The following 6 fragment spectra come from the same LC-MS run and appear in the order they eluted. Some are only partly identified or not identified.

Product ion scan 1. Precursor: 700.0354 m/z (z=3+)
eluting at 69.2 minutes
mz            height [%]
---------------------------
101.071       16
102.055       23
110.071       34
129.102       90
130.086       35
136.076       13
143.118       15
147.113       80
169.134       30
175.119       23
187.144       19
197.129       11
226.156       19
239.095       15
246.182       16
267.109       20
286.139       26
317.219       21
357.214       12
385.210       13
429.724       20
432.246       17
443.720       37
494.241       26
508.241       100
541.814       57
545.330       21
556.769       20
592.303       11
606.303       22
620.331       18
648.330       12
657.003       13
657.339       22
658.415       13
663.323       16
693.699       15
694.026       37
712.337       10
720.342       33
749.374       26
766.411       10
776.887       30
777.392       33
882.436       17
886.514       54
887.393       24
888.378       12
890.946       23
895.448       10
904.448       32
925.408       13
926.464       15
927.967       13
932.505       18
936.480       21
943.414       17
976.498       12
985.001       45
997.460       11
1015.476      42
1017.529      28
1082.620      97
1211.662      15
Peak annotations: y1 (147.113) | y2 (246.182) | y3 (317.219) | y4 (432.246) | y5 (545.330) | y6 (658.415) | y10 (1082.620) | y10^2+ (541.814) | y11 (1211.662) | y16^2+ (936.480) | y17^2+ (985.001) | y17^3+ (657.003) | b2 (226.156) | b5 (620.331) | b6 (749.374) | b7^2+ (443.720) | b8 (1015.476) | b8^2+ (508.241) | b9^2+ (556.769) | b10^2+ (606.303) | b11^2+ (663.323) | b12^2+ (720.342) | b13^2+ (776.887) | b15^2+ (890.946) | b16^2+ (926.464) | y1-18 (129.102) | y1-17 (130.086) | y16-17^2+ (927.967) | b8-18 (997.460) | b15-17^2+ (882.436) | prec-18^3+ (693.699) | prec-17^3+ (694.026) | PV-28 internal (169.134) | PV internal (197.129) | HE internal (267.109) | DAV internal (286.139) | E immonium (102.055) | H immonium (110.071) | y17^3+ 13C (657.339) | b13^2+ 13C (777.392)
Best candidate: KPWAHEHEPVNNLLDAVK as its M+1 isotope 99%
PTMs: none
Molecular formula: C95H145N27O27
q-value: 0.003
Measured neutral mass: 2097.084 Da (M+1 peak)
Order taken from the database: W3-H5

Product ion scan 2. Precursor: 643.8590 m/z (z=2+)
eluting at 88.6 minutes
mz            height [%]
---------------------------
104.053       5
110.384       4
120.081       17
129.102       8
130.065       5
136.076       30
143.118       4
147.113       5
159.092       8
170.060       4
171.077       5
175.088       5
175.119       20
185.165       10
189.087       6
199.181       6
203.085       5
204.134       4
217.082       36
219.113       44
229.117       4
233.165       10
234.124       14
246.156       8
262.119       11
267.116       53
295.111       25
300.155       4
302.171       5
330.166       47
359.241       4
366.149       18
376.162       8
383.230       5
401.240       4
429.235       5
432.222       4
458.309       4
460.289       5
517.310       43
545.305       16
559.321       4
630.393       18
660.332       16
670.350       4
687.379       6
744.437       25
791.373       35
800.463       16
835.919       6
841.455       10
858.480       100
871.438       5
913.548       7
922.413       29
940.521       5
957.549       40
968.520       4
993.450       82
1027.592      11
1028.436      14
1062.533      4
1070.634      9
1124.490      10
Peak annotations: no assignments
Best candidate: no confident match
Measured neutral mass: 1285.703 Da

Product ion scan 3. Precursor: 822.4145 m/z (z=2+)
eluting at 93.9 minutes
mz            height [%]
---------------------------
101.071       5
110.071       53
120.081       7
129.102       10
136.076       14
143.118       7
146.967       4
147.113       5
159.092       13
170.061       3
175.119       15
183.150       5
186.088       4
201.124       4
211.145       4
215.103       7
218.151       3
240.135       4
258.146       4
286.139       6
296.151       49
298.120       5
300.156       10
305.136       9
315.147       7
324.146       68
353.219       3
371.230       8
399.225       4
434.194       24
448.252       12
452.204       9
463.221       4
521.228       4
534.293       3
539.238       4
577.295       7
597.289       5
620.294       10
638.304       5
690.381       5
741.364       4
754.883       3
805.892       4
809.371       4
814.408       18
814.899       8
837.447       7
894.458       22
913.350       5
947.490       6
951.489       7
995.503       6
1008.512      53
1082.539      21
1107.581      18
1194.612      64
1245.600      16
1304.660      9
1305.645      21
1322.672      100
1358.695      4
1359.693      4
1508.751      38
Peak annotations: y1 (147.113) | y2 (218.151) | y5 (597.289) | y8 (894.458) | y9 (995.503) | y10 (1082.539) | y11 (1245.600) | y12 (1358.695) | b2 (215.103) | b3 (286.139) | b4 (399.225) | y1-18 (129.102) | y2-17 (201.124) | a3 (258.146) | a4 (371.230) | Y immonium (136.076) | y12 13C (1359.693)
Best candidate: VN(+0.98)ALYSTPSIYTDAK 90%
PTMs: deamidation on N2
Molecular formula: C74H114N16O26
Precursor mass error: +3.3 ppm
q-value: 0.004
Measured neutral mass: 1642.814 Da
Order taken from the database: V1-N2, P8-I10, Y11-D13

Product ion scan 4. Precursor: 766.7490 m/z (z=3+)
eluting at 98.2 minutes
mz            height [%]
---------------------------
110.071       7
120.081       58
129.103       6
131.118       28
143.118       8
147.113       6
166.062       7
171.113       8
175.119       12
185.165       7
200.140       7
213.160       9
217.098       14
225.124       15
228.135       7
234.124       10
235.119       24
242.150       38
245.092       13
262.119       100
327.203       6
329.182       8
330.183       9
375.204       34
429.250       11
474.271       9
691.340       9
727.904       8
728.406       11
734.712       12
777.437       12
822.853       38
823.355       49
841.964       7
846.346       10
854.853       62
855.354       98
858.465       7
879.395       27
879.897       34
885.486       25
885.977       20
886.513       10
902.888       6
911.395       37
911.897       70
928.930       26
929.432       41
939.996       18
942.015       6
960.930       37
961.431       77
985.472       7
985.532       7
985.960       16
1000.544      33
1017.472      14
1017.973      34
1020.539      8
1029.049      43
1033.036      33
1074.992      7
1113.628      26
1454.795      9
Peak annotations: y1 (175.119) | y7 (728.406) | y15 (1454.795) | y15^2+ (727.904) | y16^2+ (777.437) | y17^2+ (841.964)
Best candidate: TNVNPSEVGDIVVGSVLAPGSQR as its M+3 isotope 35% / LGAM(+15.99)QLDVEVKLLGRDGGSAPR 15%
Another sequence also explains some of the peaks.
Measured neutral mass: 2297.225 Da (M+3 peak)

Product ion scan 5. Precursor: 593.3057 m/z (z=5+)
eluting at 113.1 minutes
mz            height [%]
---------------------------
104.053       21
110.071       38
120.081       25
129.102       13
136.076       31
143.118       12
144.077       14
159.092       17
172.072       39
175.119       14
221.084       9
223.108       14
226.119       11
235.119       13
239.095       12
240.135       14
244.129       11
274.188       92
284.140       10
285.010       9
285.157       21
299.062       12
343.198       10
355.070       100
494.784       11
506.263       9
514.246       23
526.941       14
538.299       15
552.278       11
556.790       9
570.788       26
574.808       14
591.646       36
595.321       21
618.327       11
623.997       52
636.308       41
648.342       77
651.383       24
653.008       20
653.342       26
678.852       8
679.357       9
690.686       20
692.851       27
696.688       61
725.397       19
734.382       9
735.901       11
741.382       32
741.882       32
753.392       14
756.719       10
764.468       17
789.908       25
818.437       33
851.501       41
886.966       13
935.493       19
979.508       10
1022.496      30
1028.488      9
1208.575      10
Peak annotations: y1 (175.119) | y2 (274.188) | y4 (552.278) | b2 (244.129) | b3 (343.198) | b4 (506.263) | b9^2+ (514.246) | b10^2+ (570.788) | b11^2+ (636.308) | b12^2+ (692.851) | b13^2+ (741.382) | y5-17 (648.342) | b2-18 (226.119) | M immonium (104.053) | H immonium (110.071) | F immonium (120.081) | Y immonium (136.076) | W immonium (159.092) | b13^2+ 13C (741.882)
Best candidate: DKVYPEGTHLMIPWFERPVIYDVR as its M+2 isotope 90%
PTMs: none
Molecular formula: C139H206N34O36S
Measured neutral mass: 2961.492 Da (M+2 peak)
Order taken from the database: D1-K2, P5-H9, W14-I20, Y21-D22

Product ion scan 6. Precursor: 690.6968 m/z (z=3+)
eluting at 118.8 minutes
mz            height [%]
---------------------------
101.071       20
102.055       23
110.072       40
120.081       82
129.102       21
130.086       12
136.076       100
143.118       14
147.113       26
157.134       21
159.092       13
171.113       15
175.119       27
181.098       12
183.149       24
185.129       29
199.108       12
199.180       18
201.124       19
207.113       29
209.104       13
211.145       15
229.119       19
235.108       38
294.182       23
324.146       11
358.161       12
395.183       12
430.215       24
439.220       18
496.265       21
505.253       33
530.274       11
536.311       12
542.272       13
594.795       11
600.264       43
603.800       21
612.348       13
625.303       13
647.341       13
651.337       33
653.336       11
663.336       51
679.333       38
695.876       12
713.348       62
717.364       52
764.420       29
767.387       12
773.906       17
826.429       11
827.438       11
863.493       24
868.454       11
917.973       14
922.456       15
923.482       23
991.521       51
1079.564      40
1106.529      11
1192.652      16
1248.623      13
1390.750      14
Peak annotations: y1 (147.113) | y2 (294.182) | y4 (536.311) | y5 (651.337) | y6 (764.420) | y7 (863.493) | y9 (1079.564) | y10 (1192.652) | y12 (1390.750) | y12^2+ (695.876) | y15^2+ (868.454) | b2 (235.108) | b5 (542.272) | b6 (679.333) | b8^2+ (439.220) | b11^2+ (603.800) | b12^2+ (653.336) | b14^2+ (767.387) | y1-18 (129.102) | y1-17 (130.086) | b8-18^2+ (430.215) | b10-18^2+ (530.274) | b11-18^2+ (594.795) | a2 (207.113) | AV-28 internal (143.118) | AV internal (171.113) | PT-18 internal (181.098) | PT internal (199.108) | LS internal (201.124) | HA internal (209.104) | EV internal (229.119) | IDE internal (358.161) | E immonium (102.055) | H immonium (110.072) | F immonium (120.081) | Y immonium (136.076)
Best candidate: YAVHAHPTLSEVIDELFK as its M+1 isotope 99%
PTMs: none
Molecular formula: C96H145N23O28
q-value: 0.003
Measured neutral mass: 2069.069 Da (M+1 peak)
Order taken from the database: Y1-A2, H4-A5, P7-T8, S10-E11, E15-L16

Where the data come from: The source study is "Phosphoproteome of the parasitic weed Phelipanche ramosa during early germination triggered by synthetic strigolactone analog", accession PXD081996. The study examines protein phosphorylation changes in conditioned seeds of the root parasitic weed branched broomrape during early germination induced by the synthetic strigolactone analog rac-GR24. Conditioned seeds were treated with GR24 or water for 30 min and 6 h, and peptides before and after phosphopeptide enrichment were profiled. Only one run is deposited here. Recorded for this sample: organism: Phelipanche ramosa; material: seeds. Enzyme: trypsin. Instrument = Orbitrap Exploris 240; fragmentation = HCD.